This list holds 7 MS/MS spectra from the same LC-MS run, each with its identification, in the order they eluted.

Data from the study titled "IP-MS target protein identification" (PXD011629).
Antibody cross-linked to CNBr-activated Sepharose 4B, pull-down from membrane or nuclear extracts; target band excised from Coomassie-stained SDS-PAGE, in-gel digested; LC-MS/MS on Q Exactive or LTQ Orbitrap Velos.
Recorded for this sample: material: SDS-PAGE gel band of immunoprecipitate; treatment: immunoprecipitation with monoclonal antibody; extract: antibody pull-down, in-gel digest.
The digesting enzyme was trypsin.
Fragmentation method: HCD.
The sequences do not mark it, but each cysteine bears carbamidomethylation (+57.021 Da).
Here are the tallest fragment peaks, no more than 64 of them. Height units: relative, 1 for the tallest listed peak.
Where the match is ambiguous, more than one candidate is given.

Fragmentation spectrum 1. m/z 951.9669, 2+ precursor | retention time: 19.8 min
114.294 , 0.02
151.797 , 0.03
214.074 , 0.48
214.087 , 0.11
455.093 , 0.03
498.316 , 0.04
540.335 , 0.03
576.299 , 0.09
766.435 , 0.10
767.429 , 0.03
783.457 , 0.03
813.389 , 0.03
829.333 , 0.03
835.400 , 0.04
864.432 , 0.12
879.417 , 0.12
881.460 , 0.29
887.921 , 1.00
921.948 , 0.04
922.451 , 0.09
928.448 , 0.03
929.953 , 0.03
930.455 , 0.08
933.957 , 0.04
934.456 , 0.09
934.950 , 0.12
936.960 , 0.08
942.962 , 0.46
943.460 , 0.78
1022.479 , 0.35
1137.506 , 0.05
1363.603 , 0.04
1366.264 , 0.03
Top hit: RVQRPEDASGGSSPSGTSK [very likely, 90%]
Mass error: +0.1 ppm
Taxon: Homo sapiens
Fragment annotation:
114.294 , 0.02 "?"
151.797 , 0.03 "?"
214.074 , 0.48 "?"
214.087 , 0.11 "?"
455.093 , 0.03 "?"
498.316 , 0.04 "?"
540.335 , 0.03 "b4+"
576.299 , 0.09 "y6+"
766.435 , 0.10 "b6+"
767.429 , 0.03 "?"
783.457 , 0.03 "?"
813.389 , 0.03 "?"
829.333 , 0.03 "?"
835.400 , 0.04 "b17++"
864.432 , 0.12 "b7-NH3+"
879.417 , 0.12 "?"
881.460 , 0.29 "b7+"
887.921 , 1.00 "?"
921.948 , 0.04 "?"
922.451 , 0.09 "?"
928.448 , 0.03 "?"
929.953 , 0.03 "?"
930.455 , 0.08 "?"
933.957 , 0.04 "?"
934.456 , 0.09 "?"
934.950 , 0.12 "?"
936.960 , 0.08 "?"
942.962 , 0.46 "parent-H2O++"
943.460 , 0.78 "parent-NH3++"
1022.479 , 0.35 "y12+"
1137.506 , 0.05 "y13+"
1363.603 , 0.04 "y15+"
1366.264 , 0.03 "?"

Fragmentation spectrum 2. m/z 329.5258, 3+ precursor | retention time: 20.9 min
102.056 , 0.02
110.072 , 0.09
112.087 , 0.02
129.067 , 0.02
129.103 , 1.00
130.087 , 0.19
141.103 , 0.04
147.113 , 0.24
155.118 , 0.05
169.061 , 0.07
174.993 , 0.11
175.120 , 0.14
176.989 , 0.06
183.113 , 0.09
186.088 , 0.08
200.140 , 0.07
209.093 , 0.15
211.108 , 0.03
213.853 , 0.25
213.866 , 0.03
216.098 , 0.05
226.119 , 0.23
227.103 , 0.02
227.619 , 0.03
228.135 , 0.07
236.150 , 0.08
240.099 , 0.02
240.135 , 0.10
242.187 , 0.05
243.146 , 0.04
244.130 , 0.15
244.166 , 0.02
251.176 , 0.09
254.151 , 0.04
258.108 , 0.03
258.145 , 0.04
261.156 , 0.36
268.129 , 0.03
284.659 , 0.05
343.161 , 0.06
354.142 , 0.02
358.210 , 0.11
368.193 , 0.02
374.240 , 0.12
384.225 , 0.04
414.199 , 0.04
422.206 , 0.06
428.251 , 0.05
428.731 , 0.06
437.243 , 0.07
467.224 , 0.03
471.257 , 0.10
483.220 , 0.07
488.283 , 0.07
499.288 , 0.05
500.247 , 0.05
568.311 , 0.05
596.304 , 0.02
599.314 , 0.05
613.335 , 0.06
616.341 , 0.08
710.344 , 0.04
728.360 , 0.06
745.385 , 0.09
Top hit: LKEGANINK [near certain, 99%]
Mass error: -0.1 ppm
Fragment annotation:
102.056 , 0.02 "E immonium"
110.072 , 0.09 "?"
112.087 , 0.02 "?"
129.067 , 0.02 "?"
129.103 , 1.00 "y1-H2O+"
130.087 , 0.19 "y1-NH3+"
141.103 , 0.04 "?"
147.113 , 0.24 "y1+"
155.118 , 0.05 "?"
169.061 , 0.07 "?"
174.993 , 0.11 "?"
175.120 , 0.14 "?"
176.989 , 0.06 "?"
183.113 , 0.09 "?"
186.088 , 0.08 "?"
200.140 , 0.07 "?"
209.093 , 0.15 "?"
211.108 , 0.03 "?"
213.853 , 0.25 "?"
213.866 , 0.03 "?"
216.098 , 0.05 "?"
226.119 , 0.23 "?"
227.103 , 0.02 "?"
227.619 , 0.03 "?"
228.135 , 0.07 "?"
236.150 , 0.08 "?"
240.099 , 0.02 "internal EGA-H2O"
240.135 , 0.10 "?"
242.187 , 0.05 "b2+"
243.146 , 0.04 "y2-H2O+"
244.130 , 0.15 "y2-NH3+"
244.166 , 0.02 "?"
251.176 , 0.09 "?"
254.151 , 0.04 "?"
258.108 , 0.03 "internal EGA"
258.145 , 0.04 "?"
261.156 , 0.36 "y2+"
268.129 , 0.03 "?"
284.659 , 0.05 "?"
343.161 , 0.06 "?"
354.142 , 0.02 "?"
358.210 , 0.11 "?"
368.193 , 0.02 "?"
374.240 , 0.12 "y3+"
384.225 , 0.04 "?"
414.199 , 0.04 "?"
422.206 , 0.06 "?"
428.251 , 0.05 "b4+"
428.731 , 0.06 "y8-NH3++"
437.243 , 0.07 "y8++"
467.224 , 0.03 "?"
471.257 , 0.10 "y4-NH3+"
483.220 , 0.07 "?"
488.283 , 0.07 "y4+"
499.288 , 0.05 "b5+"
500.247 , 0.05 "?"
568.311 , 0.05 "?"
596.304 , 0.02 "b6-NH3+"
599.314 , 0.05 "y6-NH3+"
613.335 , 0.06 "b6+"
616.341 , 0.08 "y6+"
710.344 , 0.04 "?"
728.360 , 0.06 "y7-NH3+"
745.385 , 0.09 "y7+"

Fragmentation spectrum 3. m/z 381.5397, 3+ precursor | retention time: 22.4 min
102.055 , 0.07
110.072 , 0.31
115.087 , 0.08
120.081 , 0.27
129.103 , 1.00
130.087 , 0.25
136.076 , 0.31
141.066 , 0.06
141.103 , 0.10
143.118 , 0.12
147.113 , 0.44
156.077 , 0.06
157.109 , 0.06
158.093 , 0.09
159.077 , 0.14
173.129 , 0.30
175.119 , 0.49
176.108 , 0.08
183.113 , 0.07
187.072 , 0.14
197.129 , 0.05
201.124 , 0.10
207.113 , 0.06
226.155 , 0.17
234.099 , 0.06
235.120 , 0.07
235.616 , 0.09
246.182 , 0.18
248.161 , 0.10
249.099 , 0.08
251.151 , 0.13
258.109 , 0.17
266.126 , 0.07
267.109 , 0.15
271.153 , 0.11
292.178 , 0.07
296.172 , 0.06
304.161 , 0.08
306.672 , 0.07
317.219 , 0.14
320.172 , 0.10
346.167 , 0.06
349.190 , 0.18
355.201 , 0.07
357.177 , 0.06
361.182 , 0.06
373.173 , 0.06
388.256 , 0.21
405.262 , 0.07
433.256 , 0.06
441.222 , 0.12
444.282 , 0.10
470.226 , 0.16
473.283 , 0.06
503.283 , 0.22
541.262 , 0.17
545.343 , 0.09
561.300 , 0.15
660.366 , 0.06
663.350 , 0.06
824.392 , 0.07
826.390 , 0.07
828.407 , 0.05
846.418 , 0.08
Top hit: APKEDVDAAVK [near certain, 99%]
Mass error: -0.6 ppm
Taxon: Homo sapiens
Fragment annotation:
102.055 , 0.07 "E immonium"
110.072 , 0.31 "?"
115.087 , 0.08 "?"
120.081 , 0.27 "?"
129.103 , 1.00 "y1-H2O+"
130.087 , 0.25 "y1-NH3+"
136.076 , 0.31 "?"
141.066 , 0.06 "?"
141.103 , 0.10 "a2+"
143.118 , 0.12 "?"
147.113 , 0.44 "y1+"
156.077 , 0.06 "?"
157.109 , 0.06 "?"
158.093 , 0.09 "?"
159.077 , 0.14 "?"
173.129 , 0.30 "?"
175.119 , 0.49 "?"
176.108 , 0.08 "?"
183.113 , 0.07 "?"
187.072 , 0.14 "?"
197.129 , 0.05 "?"
201.124 , 0.10 "?"
207.113 , 0.06 "?"
226.155 , 0.17 "?"
234.099 , 0.06 "?"
235.120 , 0.07 "?"
235.616 , 0.09 "?"
246.182 , 0.18 "y2+"
248.161 , 0.10 "?"
249.099 , 0.08 "?"
251.151 , 0.13 "?"
258.109 , 0.17 "internal DAA"
266.126 , 0.07 "?"
267.109 , 0.15 "?"
271.153 , 0.11 "?"
292.178 , 0.07 "?"
296.172 , 0.06 "?"
304.161 , 0.08 "?"
306.672 , 0.07 "?"
317.219 , 0.14 "y3+"
320.172 , 0.10 "?"
346.167 , 0.06 "?"
349.190 , 0.18 "?"
355.201 , 0.07 "internal PKE"
357.177 , 0.06 "internal VDAA"
361.182 , 0.06 "?"
373.173 , 0.06 "internal KED"
388.256 , 0.21 "y4+"
405.262 , 0.07 "?"
433.256 , 0.06 "?"
441.222 , 0.12 "?"
444.282 , 0.10 "?"
470.226 , 0.16 "internal PKED"
473.283 , 0.06 "?"
503.283 , 0.22 "y5+"
541.262 , 0.17 "b5+"
545.343 , 0.09 "?"
561.300 , 0.15 "?"
660.366 , 0.06 "?"
663.350 , 0.06 "?"
824.392 , 0.07 "?"
826.390 , 0.07 "b8+"
828.407 , 0.05 "y8-H2O+"
846.418 , 0.08 "y8+"

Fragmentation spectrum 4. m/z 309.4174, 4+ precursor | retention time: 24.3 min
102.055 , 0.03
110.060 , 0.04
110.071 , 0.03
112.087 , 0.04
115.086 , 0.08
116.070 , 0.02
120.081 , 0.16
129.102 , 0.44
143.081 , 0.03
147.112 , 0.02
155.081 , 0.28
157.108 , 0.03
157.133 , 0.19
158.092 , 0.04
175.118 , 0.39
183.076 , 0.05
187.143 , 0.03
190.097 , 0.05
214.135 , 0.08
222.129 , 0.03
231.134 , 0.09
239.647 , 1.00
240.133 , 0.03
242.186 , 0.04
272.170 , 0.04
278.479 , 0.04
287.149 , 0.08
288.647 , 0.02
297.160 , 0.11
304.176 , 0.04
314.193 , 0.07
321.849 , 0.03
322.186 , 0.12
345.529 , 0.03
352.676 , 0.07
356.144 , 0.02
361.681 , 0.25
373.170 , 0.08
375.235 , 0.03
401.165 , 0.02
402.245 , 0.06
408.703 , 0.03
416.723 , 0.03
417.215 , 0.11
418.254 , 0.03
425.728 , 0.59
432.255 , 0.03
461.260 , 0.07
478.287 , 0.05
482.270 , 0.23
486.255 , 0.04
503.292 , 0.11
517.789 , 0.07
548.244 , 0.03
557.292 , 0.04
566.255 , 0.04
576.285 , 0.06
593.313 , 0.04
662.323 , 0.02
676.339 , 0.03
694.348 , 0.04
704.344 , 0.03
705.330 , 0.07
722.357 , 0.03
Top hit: EAALKEDFRR [near certain, 99%]
Mass error: -4.9 ppm
Taxon: Homo sapiens
Fragment annotation:
102.055 , 0.03 "a1+"
110.060 , 0.04 "?"
110.071 , 0.03 "?"
112.087 , 0.04 "R-NH3 immonium"
115.086 , 0.08 "internal AA-CO"
116.070 , 0.02 "?"
120.081 , 0.16 "F immonium"
129.102 , 0.44 "?"
143.081 , 0.03 "internal AA"
147.112 , 0.02 "?"
155.081 , 0.28 "?"
157.108 , 0.03 "y1-H2O+"
157.133 , 0.19 "?"
158.092 , 0.04 "y1-NH3+"
175.118 , 0.39 "y1+"
183.076 , 0.05 "b2-H2O+"
187.143 , 0.03 "?"
190.097 , 0.05 "?"
214.135 , 0.08 "?"
222.129 , 0.03 "?"
231.134 , 0.09 "y3-NH3++"
239.647 , 1.00 "y3++"
240.133 , 0.03 "?"
242.186 , 0.04 "internal LK"
272.170 , 0.04 "?"
278.479 , 0.04 "?"
287.149 , 0.08 "?"
288.647 , 0.02 "y4-NH3++"
297.160 , 0.11 "y4++"
304.176 , 0.04 "internal FR"
314.193 , 0.07 "y2-NH3+"
321.849 , 0.03 "y7+++"
322.186 , 0.12 "?"
345.529 , 0.03 "y8+++"
352.676 , 0.07 "y5-H2O++"
356.144 , 0.02 "?"
361.681 , 0.25 "y5++"
373.170 , 0.08 "internal KED"
375.235 , 0.03 "?"
401.165 , 0.02 "?"
402.245 , 0.06 "?"
408.703 , 0.03 "?"
416.723 , 0.03 "y6-H2O++"
417.215 , 0.11 "y6-NH3++"
418.254 , 0.03 "?"
425.728 , 0.59 "y6++"
432.255 , 0.03 "?"
461.260 , 0.07 "y3-NH3+"
478.287 , 0.05 "y3+"
482.270 , 0.23 "y7++"
486.255 , 0.04 "internal LKED"
503.292 , 0.11 "?"
517.789 , 0.07 "y8++"
548.244 , 0.03 "internal EDFR"
557.292 , 0.04 "?"
566.255 , 0.04 "?"
576.285 , 0.06 "y4-NH3+"
593.313 , 0.04 "y4+"
662.323 , 0.02 "?"
676.339 , 0.03 "?"
694.348 , 0.04 "?"
704.344 , 0.03 "y5-H2O+"
705.330 , 0.07 "y5-NH3+"
722.357 , 0.03 "y5+"

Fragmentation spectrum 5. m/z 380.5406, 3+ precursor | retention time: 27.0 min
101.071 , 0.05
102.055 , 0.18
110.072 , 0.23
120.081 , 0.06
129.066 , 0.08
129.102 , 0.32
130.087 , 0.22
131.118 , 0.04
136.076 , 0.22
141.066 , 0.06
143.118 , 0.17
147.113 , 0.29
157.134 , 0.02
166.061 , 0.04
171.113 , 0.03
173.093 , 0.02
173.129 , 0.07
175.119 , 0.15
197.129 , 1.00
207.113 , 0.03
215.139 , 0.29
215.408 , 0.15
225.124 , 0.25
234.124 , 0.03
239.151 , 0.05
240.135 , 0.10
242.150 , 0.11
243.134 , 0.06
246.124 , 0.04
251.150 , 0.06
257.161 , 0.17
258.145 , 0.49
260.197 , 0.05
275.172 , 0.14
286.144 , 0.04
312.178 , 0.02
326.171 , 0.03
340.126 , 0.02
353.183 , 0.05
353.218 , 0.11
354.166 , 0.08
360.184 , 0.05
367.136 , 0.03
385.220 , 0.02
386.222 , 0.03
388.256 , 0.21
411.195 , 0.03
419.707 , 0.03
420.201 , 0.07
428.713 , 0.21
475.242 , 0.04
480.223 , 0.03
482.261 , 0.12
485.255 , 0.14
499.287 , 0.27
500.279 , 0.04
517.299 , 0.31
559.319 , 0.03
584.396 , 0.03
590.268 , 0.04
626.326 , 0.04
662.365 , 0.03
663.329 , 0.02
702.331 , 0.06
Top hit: GLIHSDRWR [near certain, 99%]
Mass error: +0.3 ppm
Taxon: Homo sapiens
Fragment annotation:
101.071 , 0.05 "?"
102.055 , 0.18 "?"
110.072 , 0.23 "H immonium"
120.081 , 0.06 "?"
129.066 , 0.08 "?"
129.102 , 0.32 "?"
130.087 , 0.22 "?"
131.118 , 0.04 "?"
136.076 , 0.22 "?"
141.066 , 0.06 "?"
143.118 , 0.17 "a2+"
147.113 , 0.29 "?"
157.134 , 0.02 "?"
166.061 , 0.04 "?"
171.113 , 0.03 "b2+"
173.093 , 0.02 "?"
173.129 , 0.07 "?"
175.119 , 0.15 "y1+"
197.129 , 1.00 "?"
207.113 , 0.03 "?"
215.139 , 0.29 "?"
215.408 , 0.15 "?"
225.124 , 0.25 "?"
234.124 , 0.03 "?"
239.151 , 0.05 "?"
240.135 , 0.10 "?"
242.150 , 0.11 "?"
243.134 , 0.06 "?"
246.124 , 0.04 "?"
251.150 , 0.06 "?"
257.161 , 0.17 "?"
258.145 , 0.49 "?"
260.197 , 0.05 "?"
275.172 , 0.14 "?"
286.144 , 0.04 "y6+++"
312.178 , 0.02 "?"
326.171 , 0.03 "?"
340.126 , 0.02 "?"
353.183 , 0.05 "?"
353.218 , 0.11 "?"
354.166 , 0.08 "?"
360.184 , 0.05 "y5++"
367.136 , 0.03 "?"
385.220 , 0.02 "?"
386.222 , 0.03 "?"
388.256 , 0.21 "?"
411.195 , 0.03 "?"
419.707 , 0.03 "y6-H2O++"
420.201 , 0.07 "y6-NH3++"
428.713 , 0.21 "y6++"
475.242 , 0.04 "?"
480.223 , 0.03 "?"
482.261 , 0.12 "?"
485.255 , 0.14 "y7++"
499.287 , 0.27 "y3-H2O+"
500.279 , 0.04 "y3-NH3+"
517.299 , 0.31 "y3+"
559.319 , 0.03 "?"
584.396 , 0.03 "?"
590.268 , 0.04 "?"
626.326 , 0.04 "?"
662.365 , 0.03 "?"
663.329 , 0.02 "?"
702.331 , 0.06 "y5-NH3+"

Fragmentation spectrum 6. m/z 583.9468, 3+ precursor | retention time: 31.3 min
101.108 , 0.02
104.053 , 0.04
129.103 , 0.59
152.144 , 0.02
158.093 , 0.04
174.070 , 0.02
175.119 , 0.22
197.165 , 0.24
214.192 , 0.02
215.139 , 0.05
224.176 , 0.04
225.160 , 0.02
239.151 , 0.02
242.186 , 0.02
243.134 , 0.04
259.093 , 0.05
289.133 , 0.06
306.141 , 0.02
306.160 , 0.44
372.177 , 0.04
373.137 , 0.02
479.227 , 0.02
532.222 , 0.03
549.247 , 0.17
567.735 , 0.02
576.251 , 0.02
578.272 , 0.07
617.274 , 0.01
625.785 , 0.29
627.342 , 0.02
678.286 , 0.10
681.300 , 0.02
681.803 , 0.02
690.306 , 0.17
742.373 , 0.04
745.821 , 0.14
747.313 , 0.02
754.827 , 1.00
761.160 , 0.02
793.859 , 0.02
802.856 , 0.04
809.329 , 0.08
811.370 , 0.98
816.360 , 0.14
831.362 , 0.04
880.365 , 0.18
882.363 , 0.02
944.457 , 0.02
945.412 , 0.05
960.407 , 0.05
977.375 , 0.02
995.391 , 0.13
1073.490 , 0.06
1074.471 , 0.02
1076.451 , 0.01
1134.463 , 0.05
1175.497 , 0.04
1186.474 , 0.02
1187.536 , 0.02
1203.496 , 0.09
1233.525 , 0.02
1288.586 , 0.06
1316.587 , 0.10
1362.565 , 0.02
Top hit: KIEEVRDAMENEMR [near certain, 99%]
Mass error: +0.0 ppm
Taxon: Homo sapiens
Fragment annotation:
101.108 , 0.02 "a1+"
104.053 , 0.04 "M immonium"
129.103 , 0.59 "?"
152.144 , 0.02 "?"
158.093 , 0.04 "y1-NH3+"
174.070 , 0.02 "?"
175.119 , 0.22 "y1+"
197.165 , 0.24 "?"
214.192 , 0.02 "a2+"
215.139 , 0.05 "internal IE-CO"
224.176 , 0.04 "b2-H2O+"
225.160 , 0.02 "b2-NH3+"
239.151 , 0.02 "?"
242.186 , 0.02 "b2+"
243.134 , 0.04 "internal IE"
259.093 , 0.05 "internal EE"
289.133 , 0.06 "y2-NH3+"
306.141 , 0.02 "?"
306.160 , 0.44 "y2+"
372.177 , 0.04 "internal IEE"
373.137 , 0.02 "internal ENE"
479.227 , 0.02 "?"
532.222 , 0.03 "y4-NH3+"
549.247 , 0.17 "y4+"
567.735 , 0.02 "y9-NH3++"
576.251 , 0.02 "y9++"
578.272 , 0.07 "parent-NH3+++"
617.274 , 0.01 "y10-NH3++"
625.785 , 0.29 "y10++"
627.342 , 0.02 "?"
678.286 , 0.10 "y5+"
681.300 , 0.02 "y11-H2O++"
681.803 , 0.02 "y11-H2O++ M+1"
690.306 , 0.17 "y11++"
742.373 , 0.04 "?"
745.821 , 0.14 "y12-H2O++"
747.313 , 0.02 "?"
754.827 , 1.00 "y12++"
761.160 , 0.02 "?"
793.859 , 0.02 "?"
802.856 , 0.04 "y13-NH3++"
809.329 , 0.08 "y6+"
811.370 , 0.98 "y13++"
816.360 , 0.14 "?"
831.362 , 0.04 "?"
880.365 , 0.18 "y7+"
882.363 , 0.02 "?"
944.457 , 0.02 "?"
945.412 , 0.05 "?"
960.407 , 0.05 "?"
977.375 , 0.02 "y8-H2O+"
995.391 , 0.13 "y8+"
1073.490 , 0.06 "?"
1074.471 , 0.02 "?"
1076.451 , 0.01 "?"
1134.463 , 0.05 "y9-NH3+"
1175.497 , 0.04 "?"
1186.474 , 0.02 "?"
1187.536 , 0.02 "?"
1203.496 , 0.09 "?"
1233.525 , 0.02 "y10-NH3+"
1288.586 , 0.06 "?"
1316.587 , 0.10 "?"
1362.565 , 0.02 "?"

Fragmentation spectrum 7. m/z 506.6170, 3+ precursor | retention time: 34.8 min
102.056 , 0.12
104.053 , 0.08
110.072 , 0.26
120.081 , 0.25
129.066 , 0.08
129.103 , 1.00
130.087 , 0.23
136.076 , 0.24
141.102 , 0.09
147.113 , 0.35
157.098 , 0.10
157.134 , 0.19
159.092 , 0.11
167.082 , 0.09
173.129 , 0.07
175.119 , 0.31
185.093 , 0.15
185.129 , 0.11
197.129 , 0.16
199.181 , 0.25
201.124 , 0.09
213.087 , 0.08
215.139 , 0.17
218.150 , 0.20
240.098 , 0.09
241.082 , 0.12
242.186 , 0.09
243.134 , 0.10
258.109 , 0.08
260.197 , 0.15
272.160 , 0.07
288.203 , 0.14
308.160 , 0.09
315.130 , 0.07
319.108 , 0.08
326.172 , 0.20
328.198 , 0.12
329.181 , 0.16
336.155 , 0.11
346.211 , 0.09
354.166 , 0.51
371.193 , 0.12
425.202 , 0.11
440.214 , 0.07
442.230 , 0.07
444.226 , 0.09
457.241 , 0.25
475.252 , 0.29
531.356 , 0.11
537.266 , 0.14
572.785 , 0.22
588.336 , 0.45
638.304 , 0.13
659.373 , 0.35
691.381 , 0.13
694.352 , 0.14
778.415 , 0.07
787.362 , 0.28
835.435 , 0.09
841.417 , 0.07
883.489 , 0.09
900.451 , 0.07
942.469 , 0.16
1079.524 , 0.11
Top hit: IKPSLGSGSCSALIK [very likely, 90%]
Mass error: +0.6 ppm
Taxon: Homo sapiens
Fragment annotation:
102.056 , 0.12 "?"
104.053 , 0.08 "?"
110.072 , 0.26 "?"
120.081 , 0.25 "?"
129.066 , 0.08 "?"
129.103 , 1.00 "y1-H2O+"
130.087 , 0.23 "y1-NH3+"
136.076 , 0.24 "?"
141.102 , 0.09 "?"
147.113 , 0.35 "y1+"
157.098 , 0.10 "?"
157.134 , 0.19 "?"
159.092 , 0.11 "?"
167.082 , 0.09 "?"
173.129 , 0.07 "?"
175.119 , 0.31 "?"
185.093 , 0.15 "?"
185.129 , 0.11 "?"
197.129 , 0.16 "?"
199.181 , 0.25 "?"
201.124 , 0.09 "?"
213.087 , 0.08 "?"
215.139 , 0.17 "?"
218.150 , 0.20 "?"
240.098 , 0.09 "?"
241.082 , 0.12 "?"
242.186 , 0.09 "b2+"
243.134 , 0.10 "?"
258.109 , 0.08 "?"
260.197 , 0.15 "y2+"
272.160 , 0.07 "?"
288.203 , 0.14 "?"
308.160 , 0.09 "?"
315.130 , 0.07 "?"
319.108 , 0.08 "?"
326.172 , 0.20 "?"
328.198 , 0.12 "?"
329.181 , 0.16 "?"
336.155 , 0.11 "?"
346.211 , 0.09 "?"
354.166 , 0.51 "?"
371.193 , 0.12 "?"
425.202 , 0.11 "?"
440.214 , 0.07 "?"
442.230 , 0.07 "?"
444.226 , 0.09 "?"
457.241 , 0.25 "?"
475.252 , 0.29 "?"
531.356 , 0.11 "y5+"
537.266 , 0.14 "?"
572.785 , 0.22 "?"
588.336 , 0.45 "?"
638.304 , 0.13 "?"
659.373 , 0.35 "?"
691.381 , 0.13 "y6+"
694.352 , 0.14 "?"
778.415 , 0.07 "y7+"
787.362 , 0.28 "?"
835.435 , 0.09 "y8+"
841.417 , 0.07 "?"
883.489 , 0.09 "?"
900.451 , 0.07 "?"
942.469 , 0.16 "?"
1079.524 , 0.11 "?"